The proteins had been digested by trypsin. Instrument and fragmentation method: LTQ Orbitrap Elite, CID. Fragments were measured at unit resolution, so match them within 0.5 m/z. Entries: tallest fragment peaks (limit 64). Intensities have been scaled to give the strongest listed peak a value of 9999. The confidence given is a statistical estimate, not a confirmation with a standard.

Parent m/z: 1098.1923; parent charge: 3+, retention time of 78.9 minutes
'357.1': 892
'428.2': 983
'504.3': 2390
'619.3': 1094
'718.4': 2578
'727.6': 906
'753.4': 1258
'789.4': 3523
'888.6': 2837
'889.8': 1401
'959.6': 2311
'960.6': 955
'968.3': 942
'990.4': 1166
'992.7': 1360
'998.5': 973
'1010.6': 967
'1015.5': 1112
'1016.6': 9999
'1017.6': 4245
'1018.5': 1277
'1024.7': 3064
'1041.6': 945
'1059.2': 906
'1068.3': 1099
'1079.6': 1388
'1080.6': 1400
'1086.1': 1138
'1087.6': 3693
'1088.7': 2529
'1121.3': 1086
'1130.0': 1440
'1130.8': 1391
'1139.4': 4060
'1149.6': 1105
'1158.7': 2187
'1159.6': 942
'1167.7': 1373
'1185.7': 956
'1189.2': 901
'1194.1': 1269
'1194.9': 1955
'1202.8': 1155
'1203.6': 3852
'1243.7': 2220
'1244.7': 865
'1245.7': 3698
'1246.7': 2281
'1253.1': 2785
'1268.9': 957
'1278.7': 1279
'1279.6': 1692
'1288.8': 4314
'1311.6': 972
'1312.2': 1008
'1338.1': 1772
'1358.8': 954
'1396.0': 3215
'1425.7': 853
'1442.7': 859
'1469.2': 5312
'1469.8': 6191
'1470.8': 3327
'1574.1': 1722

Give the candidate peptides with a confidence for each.
DQGPGSESSYAPHFMDDLLSAAGAVAVDFPLK - 99%

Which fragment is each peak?
357.1 y3, 504.3 y4, 619.3 y5, 718.4 y6, 789.4 y7, 888.6 y8, 959.6 y9, 960.6 y9 13C, 968.3 b18^2, 990.4 b10-18 or y19^2, 998.5 y10-18 or y29^3, 1015.5 b19-18^2, 1016.6 y10, 1017.6 y10 13C, 1024.7 b19^2, 1059.2 y20^2 or b20-18^2, 1079.6 b11, 1087.6 y11, 1088.7 y11 13C, 1130.0 b22-18^2, 1139.4 b22^2, 1158.7 y12, 1159.6 y12 13C, 1167.7 b23^2, 1194.1 b24-18^2, 1243.7 b25-18^2, 1245.7 y13, 1246.7 y13 13C, 1311.6 y25^2, 1338.1 b27^2, 1358.8 y14, 1574.1 b31^2

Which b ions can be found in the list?
b11, b18, b19, b22, b23, b27 and b31.